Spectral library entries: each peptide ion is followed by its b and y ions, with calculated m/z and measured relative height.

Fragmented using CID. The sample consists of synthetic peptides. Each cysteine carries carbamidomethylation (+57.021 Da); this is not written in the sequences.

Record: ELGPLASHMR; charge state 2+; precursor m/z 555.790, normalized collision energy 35
[
175.119 = 60 [y(1)]
243.134 = 30 [b(2)]
300.155 = 10 [b(3)]
301.147 = 10 [y(5)++]
306.159 = 120 [y(2)]
357.689 = 10 [y(6)++]
397.208 = 20 [b(4)]
406.216 = 220 [y(7)++]
434.727 = 999 [y(8)++]
443.218 = 140 [y(3)]
491.269 = 210 [y(9)++]
510.292 = 60 [b(5)]
530.250 = 460 [y(4)]
581.329 = 70 [b(6)]
601.287 = 320 [y(5)]
668.361 = 10 [b(7)]
714.372 = 40 [y(6)]
805.420 = 50 [b(8)]
811.424 = 120 [y(7)]
868.446 = 240 [y(8)]
936.461 = 40 [b(9)]
]

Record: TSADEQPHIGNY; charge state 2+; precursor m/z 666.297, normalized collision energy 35
[
260.124 = 10 [b(3)]
296.124 = 20 [y(2)]
353.146 = 20 [y(3)]
375.151 = 100 [b(4)]
466.230 = 50 [y(4)]
479.225 = 20 [y(8)++]
504.194 = 100 [b(5)]
536.738 = 20 [y(9)++]
572.257 = 230 [y(10)++]
575.760 = 190 [b(11)++]
603.289 = 90 [y(5)]
615.773 = 70 [y(11)++]
632.252 = 240 [b(6)]
700.341 = 999 [y(6)]
828.400 = 250 [y(7)]
866.364 = 40 [b(8)]
957.442 = 170 [y(8)]
979.448 = 50 [b(9)]
1036.469 = 20 [b(10)]
1072.469 = 180 [y(9)]
1143.506 = 190 [y(10)]
]

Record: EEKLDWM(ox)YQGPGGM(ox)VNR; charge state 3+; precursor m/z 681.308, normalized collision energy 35
[
289.162 = 50 [y(2)]
373.684 = 579 [y(7)++]
387.187 = 20 [b(3)]
388.230 = 70 [y(3)]
402.195 = 569 [y(8)++]
466.224 = 180 [y(9)++]
474.710 = 30 [b(7)++]
500.271 = 40 [b(4)]
535.266 = 50 [y(4)]
547.756 = 320 [y(10)++]
556.242 = 110 [b(8)++]
592.287 = 130 [y(5)]
615.298 = 90 [b(5)]
620.271 = 280 [b(9)++]
621.274 = 230 [y(11)++]
648.782 = 220 [b(10)++]
649.309 = 310 [y(6)]
697.308 = 10 [b(11)++]
714.313 = 170 [y(12)++]
725.819 = 30 [b(12)++]
746.361 = 589 [y(7)]
754.330 = 10 [b(13)++]
771.827 = 90 [y(13)++]
801.378 = 50 [b(6)]
803.383 = 999 [y(8)]
827.847 = 30 [b(14)++]
828.369 = 110 [y(14)++]
877.382 = 50 [b(15)++]
892.416 = 70 [y(15)++]
931.441 = 240 [y(9)]
934.403 = 60 [b(16)++]
948.413 = 100 [b(7)]
956.938 = 20 [y(16)++]
1094.505 = 100 [y(10)]
1111.476 = 60 [b(8)]
1239.535 = 100 [b(9)]
1241.540 = 20 [y(11)]
1296.557 = 90 [b(10)]
]

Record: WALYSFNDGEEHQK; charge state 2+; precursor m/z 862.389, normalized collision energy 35
[
258.124 = 94 [b(2)]
275.171 = 31 [y(2)]
371.208 = 177 [b(3)]
412.230 = 73 [y(3)]
478.707 = 21 [y(8)++]
534.271 = 73 [b(4)]
541.273 = 146 [y(4)]
552.241 = 21 [y(9)++]
595.757 = 73 [y(10)++]
621.303 = 21 [b(5)]
670.315 = 42 [y(5)]
677.289 = 229 [y(11)++]
725.307 = 156 [b(12)++]
727.337 = 416 [y(6)]
733.831 = 759 [y(12)++]
768.372 = 125 [b(6)]
769.350 = 219 [y(13)++]
789.336 = 125 [b(13)++]
842.364 = 166 [y(7)]
882.414 = 21 [b(7)]
956.407 = 291 [y(8)]
997.441 = 219 [b(8)]
1054.463 = 10 [b(9)]
1103.475 = 343 [y(9)]
1183.505 = 52 [b(10)]
1190.507 = 999 [y(10)]
1312.548 = 52 [b(11)]
1353.571 = 520 [y(11)]
1449.607 = 198 [b(12)]
1466.655 = 114 [y(12)]
1537.692 = 10 [y(13)]
1577.666 = 94 [b(13)]
]

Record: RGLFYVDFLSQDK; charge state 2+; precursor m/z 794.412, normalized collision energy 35
[
262.140 = 70 [y(2)]
327.214 = 10 [b(3)]
390.198 = 30 [y(3)]
474.282 = 50 [b(4)]
477.230 = 260 [y(4)]
590.314 = 90 [y(5)]
599.816 = 10 [b(10)++]
637.346 = 100 [b(5)]
721.359 = 20 [b(12)++]
736.414 = 210 [b(6)]
737.383 = 689 [y(6)]
851.441 = 999 [b(7)]
852.410 = 500 [y(7)]
951.478 = 50 [y(8)]
998.509 = 250 [b(8)]
1111.594 = 470 [b(9)]
1114.542 = 50 [y(9)]
1198.625 = 170 [b(10)]
1261.610 = 20 [y(10)]
1326.684 = 170 [b(11)]
1431.715 = 30 [y(12)]
1441.711 = 240 [b(12)]
]

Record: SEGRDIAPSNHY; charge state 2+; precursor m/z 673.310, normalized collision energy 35
[
319.140 = 160 [y(2)]
329.661 = 20 [b(6)++]
413.706 = 10 [b(8)++]
430.204 = 40 [b(4)]
433.183 = 40 [y(3)]
514.244 = 20 [b(10)++]
520.215 = 40 [y(4)]
545.231 = 200 [b(5)]
565.273 = 599 [y(10)++]
582.773 = 649 [b(11)++]
617.268 = 659 [y(5)]
629.794 = 20 [y(11)++]
658.315 = 200 [b(6)]
688.305 = 120 [y(6)]
729.353 = 999 [b(7)]
801.389 = 70 [y(7)]
826.405 = 40 [b(8)]
913.437 = 90 [b(9)]
916.416 = 30 [y(8)]
1027.480 = 549 [b(10)]
]

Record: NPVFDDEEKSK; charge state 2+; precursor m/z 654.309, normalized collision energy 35
[
212.103 = 67 [b(2)]
234.145 = 54 [y(2)]
311.171 = 243 [b(3)]
362.240 = 81 [y(3)]
458.240 = 310 [b(4)]
491.282 = 67 [y(4)]
499.227 = 54 [y(8)++]
537.741 = 27 [b(9)++]
548.761 = 405 [y(9)++]
573.267 = 94 [b(5)]
581.257 = 13 [b(10)++]
597.288 = 445 [y(10)++]
620.325 = 135 [y(5)]
688.294 = 67 [b(6)]
735.352 = 216 [y(6)]
817.336 = 40 [b(7)]
850.379 = 405 [y(7)]
946.379 = 94 [b(8)]
997.447 = 999 [y(8)]
1074.474 = 67 [b(9)]
1096.516 = 148 [y(9)]
1161.506 = 81 [b(10)]
]

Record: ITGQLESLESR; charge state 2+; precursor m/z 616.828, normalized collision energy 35
[
215.139 = 190 [b(2)]
262.151 = 220 [y(2)]
391.194 = 280 [y(3)]
400.219 = 260 [b(4)]
417.222 = 20 [y(7)++]
481.251 = 30 [y(8)++]
504.278 = 180 [y(4)]
509.762 = 170 [y(9)++]
513.303 = 230 [b(5)]
560.286 = 410 [y(10)++]
591.310 = 689 [y(5)]
642.346 = 170 [b(6)]
720.352 = 999 [y(6)]
729.378 = 50 [b(7)]
833.436 = 799 [y(7)]
842.462 = 100 [b(8)]
961.495 = 80 [y(8)]
971.504 = 120 [b(9)]
1018.516 = 919 [y(9)]
1058.536 = 20 [b(10)]
1119.564 = 110 [y(10)]
]

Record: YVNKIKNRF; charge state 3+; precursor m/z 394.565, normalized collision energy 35
[
263.139 = 60 [b(2)]
339.208 = 10 [y(5)++]
377.182 = 10 [b(3)]
403.256 = 10 [y(6)++]
436.230 = 60 [y(3)]
460.277 = 999 [y(7)++]
509.811 = 290 [y(8)++]
564.325 = 40 [y(4)]
677.409 = 30 [y(5)]
]

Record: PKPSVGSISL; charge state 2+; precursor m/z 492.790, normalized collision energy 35
[
219.134 = 340 [y(2)]
226.155 = 440 [b(2)]
323.208 = 10 [b(3)]
327.184 = 10 [b(7)++]
332.218 = 40 [y(3)]
383.727 = 40 [b(8)++]
410.240 = 40 [b(4)]
419.250 = 70 [y(4)]
427.243 = 230 [b(9)++]
476.271 = 90 [y(5)]
509.308 = 140 [b(5)]
566.330 = 50 [b(6)]
575.340 = 50 [y(6)]
653.362 = 110 [b(7)]
759.425 = 999 [y(8)]
766.446 = 509 [b(8)]
853.478 = 100 [b(9)]
887.520 = 30 [y(9)]
]

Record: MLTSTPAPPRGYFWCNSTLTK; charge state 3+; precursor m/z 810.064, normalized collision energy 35
[
346.180 = 20 [b(3)]
534.259 = 40 [b(5)]
660.308 = 30 [y(10)++]
766.869 = 10 [y(12)++]
863.922 = 60 [y(14)++]
899.441 = 20 [y(15)++]
947.967 = 999 [y(16)++]
998.491 = 70 [y(17)++]
1042.007 = 90 [y(18)++]
1092.531 = 170 [y(19)++]
]